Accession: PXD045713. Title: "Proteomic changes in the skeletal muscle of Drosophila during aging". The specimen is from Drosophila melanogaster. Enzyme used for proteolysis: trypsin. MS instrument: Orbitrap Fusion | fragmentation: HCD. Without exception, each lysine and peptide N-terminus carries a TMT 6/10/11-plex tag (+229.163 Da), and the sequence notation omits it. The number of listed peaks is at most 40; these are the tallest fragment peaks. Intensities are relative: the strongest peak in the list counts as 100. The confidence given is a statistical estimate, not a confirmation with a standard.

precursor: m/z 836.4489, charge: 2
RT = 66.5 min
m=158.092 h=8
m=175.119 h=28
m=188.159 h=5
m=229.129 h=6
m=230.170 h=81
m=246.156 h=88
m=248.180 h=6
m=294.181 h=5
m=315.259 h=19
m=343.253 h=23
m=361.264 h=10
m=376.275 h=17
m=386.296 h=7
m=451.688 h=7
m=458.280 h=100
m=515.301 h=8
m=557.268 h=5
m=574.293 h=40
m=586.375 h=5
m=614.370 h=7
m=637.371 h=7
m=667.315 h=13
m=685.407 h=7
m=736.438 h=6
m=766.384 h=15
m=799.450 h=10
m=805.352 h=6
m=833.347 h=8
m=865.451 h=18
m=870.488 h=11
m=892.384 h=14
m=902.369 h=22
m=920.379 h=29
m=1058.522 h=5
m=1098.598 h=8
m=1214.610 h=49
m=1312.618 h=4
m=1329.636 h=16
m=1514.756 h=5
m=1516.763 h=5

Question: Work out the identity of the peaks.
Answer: 175.12 y1 +R | 246.16 y2 +A | 574.29 y5 +NVD | 1058.52 y10 | 1214.61 y12 +GV | 1329.64 y13 +D | 343.25 b1 +L | 458.28 b2 +D | 515.30 b3 +G | 614.37 b4 +V | 685.41 b5 +A | 799.45 b6 +N | 870.49 b7 +A | 1098.60 b9 +LD | 158.09 y1-NH3 | 229.13 y2-NH3 | 557.27 y5-NH3 | 1312.62 y13-NH3 | 315.26 a1 | 586.38 a4 | 230.17 tag ion

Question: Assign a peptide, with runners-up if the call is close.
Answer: LDGVANALDNVDAR - very strong, 99%

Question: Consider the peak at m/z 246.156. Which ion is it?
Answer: The signal at m/z 246.156 is annotated y2: the last 2 residues (AR), charge 1+.

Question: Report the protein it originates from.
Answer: E1 ubiquitin-activating enzyme (Uba1, Q8T0L3), residues 703 to 716.